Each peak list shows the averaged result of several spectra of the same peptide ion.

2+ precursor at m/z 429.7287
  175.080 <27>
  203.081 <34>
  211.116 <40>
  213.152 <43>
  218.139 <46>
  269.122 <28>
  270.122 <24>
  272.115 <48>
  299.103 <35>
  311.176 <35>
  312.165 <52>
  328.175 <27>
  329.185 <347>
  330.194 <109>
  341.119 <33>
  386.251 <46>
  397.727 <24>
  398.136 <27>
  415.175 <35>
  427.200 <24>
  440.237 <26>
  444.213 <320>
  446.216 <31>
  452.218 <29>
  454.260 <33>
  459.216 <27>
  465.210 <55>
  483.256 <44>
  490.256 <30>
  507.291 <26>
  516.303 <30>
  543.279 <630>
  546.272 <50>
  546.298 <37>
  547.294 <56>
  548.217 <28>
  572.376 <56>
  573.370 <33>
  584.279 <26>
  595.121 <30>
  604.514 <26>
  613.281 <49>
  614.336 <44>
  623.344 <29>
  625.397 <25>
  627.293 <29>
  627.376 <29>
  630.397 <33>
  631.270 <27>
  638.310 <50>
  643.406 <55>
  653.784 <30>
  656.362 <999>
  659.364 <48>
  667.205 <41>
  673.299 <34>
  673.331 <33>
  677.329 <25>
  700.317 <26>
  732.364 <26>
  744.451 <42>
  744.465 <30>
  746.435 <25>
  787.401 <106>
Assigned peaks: 329.185 y3 +GPR | 444.213 y4 +N[Deamidated] | 543.279 y5 +V | 656.362 y6 +I | 787.401 y7 +M | 203.081 b2 +AM | 311.176 y3-H2O | 312.165 y3-NH3 | 213.152 internal IV | 272.115 internal VN[Deamidated]G | 328.175 internal IVN[Deamidated] | 459.216 internal MIVN[Deamidated] | 330.194 y3 13C
Best hit: AMIVN[Deamidated]GPR
Assignment confidence: 0.99
Modifications: deamidation on N5
Chemical formula: C36H63N11O11S
Calculated mass: 857.4429 Da
Intensity explained: 61%
Order not shown by the fragments: G6-R8

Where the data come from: The specimen is from Zea mays. Fragmentation type: CID.